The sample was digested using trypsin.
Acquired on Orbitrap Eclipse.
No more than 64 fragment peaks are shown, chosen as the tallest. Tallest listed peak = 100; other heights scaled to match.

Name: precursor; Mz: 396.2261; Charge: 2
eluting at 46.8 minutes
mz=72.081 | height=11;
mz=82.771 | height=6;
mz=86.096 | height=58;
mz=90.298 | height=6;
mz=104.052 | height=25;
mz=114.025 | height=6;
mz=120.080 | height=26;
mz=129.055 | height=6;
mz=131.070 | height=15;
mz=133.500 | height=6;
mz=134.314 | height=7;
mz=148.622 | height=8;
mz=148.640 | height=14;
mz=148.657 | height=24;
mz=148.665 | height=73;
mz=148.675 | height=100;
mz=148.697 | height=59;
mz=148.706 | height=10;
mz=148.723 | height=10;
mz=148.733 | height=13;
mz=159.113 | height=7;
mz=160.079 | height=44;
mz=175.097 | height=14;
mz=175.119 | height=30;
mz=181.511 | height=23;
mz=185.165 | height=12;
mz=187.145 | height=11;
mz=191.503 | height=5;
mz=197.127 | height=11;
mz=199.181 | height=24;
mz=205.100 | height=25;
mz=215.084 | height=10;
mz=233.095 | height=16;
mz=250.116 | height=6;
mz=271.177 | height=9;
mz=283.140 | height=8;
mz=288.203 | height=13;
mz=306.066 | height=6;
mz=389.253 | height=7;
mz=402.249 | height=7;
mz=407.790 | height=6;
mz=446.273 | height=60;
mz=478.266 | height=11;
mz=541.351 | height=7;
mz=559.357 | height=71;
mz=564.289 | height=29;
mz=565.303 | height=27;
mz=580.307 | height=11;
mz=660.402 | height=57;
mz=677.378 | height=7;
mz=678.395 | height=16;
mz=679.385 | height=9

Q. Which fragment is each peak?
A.
y1 +R 175.119
y2 +L 288.203
y3 +T 389.253
y4 +G 446.273
y5 +L 559.357
y6 +T 660.402
b2 +MT 233.095
y2-NH3 271.177
b2-H2O 215.084
a2 205.100
Imm-L/I 86.096
Imm-M 104.052

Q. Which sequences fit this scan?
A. MTLGTLR
Est. probability: 0.99

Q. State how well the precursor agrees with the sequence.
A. Referenced to the computed m/z of 396.2258, the error is +0.7 ppm.

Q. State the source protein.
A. ATP-binding cassette sub-family D member 3 (ABCD3, P28288), residues 514 to 520.

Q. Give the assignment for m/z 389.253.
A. The peak at m/z 389.253 belongs to y3, i.e. the last 3 residues (TLR), charge 1+.

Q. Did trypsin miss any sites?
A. No.